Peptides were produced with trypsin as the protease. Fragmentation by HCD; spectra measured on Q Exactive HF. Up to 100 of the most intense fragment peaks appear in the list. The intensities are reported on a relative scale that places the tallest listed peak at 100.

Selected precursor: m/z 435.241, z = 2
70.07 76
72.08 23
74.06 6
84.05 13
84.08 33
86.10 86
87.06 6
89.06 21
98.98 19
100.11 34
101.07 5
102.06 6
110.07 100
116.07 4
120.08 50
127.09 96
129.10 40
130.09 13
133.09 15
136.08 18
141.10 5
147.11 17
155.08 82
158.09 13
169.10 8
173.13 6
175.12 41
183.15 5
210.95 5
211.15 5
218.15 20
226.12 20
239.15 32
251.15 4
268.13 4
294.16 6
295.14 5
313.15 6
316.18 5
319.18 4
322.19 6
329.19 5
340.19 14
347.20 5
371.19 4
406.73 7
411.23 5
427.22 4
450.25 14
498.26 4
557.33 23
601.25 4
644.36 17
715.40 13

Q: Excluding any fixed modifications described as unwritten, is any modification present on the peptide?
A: No, none.

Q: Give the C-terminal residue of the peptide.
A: Lysine, K.

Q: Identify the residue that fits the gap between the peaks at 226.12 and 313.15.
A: The gap amounts to 87.03; the matching residue is serine (S) at residue mass 87.03.

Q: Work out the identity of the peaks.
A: y_1 +K at 147.11, y_2 +A at 218.15, y_3 +E at 347.20, y_5 +PL at 557.33, y_6 +S at 644.36, y_7 +A at 715.40, y_8^2+ +P at 406.73, b_2 +GP at 155.08, b_3 +A at 226.12, b_4 +S at 313.15, y_1-H2O at 129.10, y_1-NH3 at 130.09, y_3-H2O at 329.19, b_4-H2O at 295.14, a_2 at 127.09, internal-PA-CO at 141.10, internal-PA at 169.10, internal-PL-CO at 183.15, internal-PL at 211.15, internal-PLE at 340.19, internal-PLEA at 411.23, P immonium at 70.07, E-H2O immonium at 84.05, K-NH3 immonium at 84.08, L/I immonium at 86.10, E immonium at 102.06

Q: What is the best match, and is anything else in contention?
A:
1) GPASPLEAK, probability 0.99